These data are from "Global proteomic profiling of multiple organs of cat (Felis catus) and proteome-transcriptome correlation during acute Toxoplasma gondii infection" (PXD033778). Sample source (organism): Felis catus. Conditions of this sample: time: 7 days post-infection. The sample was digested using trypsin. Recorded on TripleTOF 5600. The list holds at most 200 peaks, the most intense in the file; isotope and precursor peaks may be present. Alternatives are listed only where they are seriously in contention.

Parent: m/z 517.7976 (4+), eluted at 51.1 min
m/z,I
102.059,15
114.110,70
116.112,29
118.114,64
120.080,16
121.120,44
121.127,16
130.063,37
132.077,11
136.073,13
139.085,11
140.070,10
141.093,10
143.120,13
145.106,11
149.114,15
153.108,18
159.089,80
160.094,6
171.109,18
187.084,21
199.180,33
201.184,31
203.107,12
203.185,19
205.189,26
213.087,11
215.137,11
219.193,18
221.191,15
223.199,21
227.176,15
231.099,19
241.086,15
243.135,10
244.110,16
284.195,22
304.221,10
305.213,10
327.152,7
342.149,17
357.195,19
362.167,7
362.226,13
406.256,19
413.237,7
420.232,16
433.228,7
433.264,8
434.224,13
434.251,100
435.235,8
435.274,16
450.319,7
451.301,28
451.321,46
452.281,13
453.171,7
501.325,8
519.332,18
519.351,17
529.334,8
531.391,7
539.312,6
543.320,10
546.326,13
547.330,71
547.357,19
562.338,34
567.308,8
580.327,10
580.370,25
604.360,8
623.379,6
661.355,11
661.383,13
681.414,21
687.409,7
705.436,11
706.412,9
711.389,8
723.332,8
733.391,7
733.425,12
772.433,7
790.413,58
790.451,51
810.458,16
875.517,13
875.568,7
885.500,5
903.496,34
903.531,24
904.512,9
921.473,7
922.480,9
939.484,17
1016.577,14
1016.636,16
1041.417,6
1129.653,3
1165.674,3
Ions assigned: 114.110: reporter, 116.112: reporter, 118.114: reporter, 121.120: reporter, 159.089: imm. W, 160.094: imm. W isotope, 305.213: intact tag, 357.195: LWG internal, 434.251: b1+, 451.321: y1+, 529.334: b2-H2O+, 580.370: y2+, 681.414: y3+, 705.436: a3+, 733.425: b3+, 772.433: b4-H2O+, 790.451: b4+, 810.458: y4+, 903.531: b5+, 922.480: y5-NH3+, 1165.674: y7+
Best match: [iTRAQ8plex]-ELWGLLIEETEK[iTRAQ8plex]
Confidence: 99%
Chemical formula: C81[13C]14H154N20[15N]2O28
Calculated mass: 2067.1713 Da
Matched intensity: 35%
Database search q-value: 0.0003
Protein match: Spectrin beta chain (SPTBN1, A0ABI7VQT8)
Residues: 1574-1585
Protein's organism: Felis catus
Observed mass: 2067.161 Da
Residues whose order the peaks leave open: L2-W3, L6-E8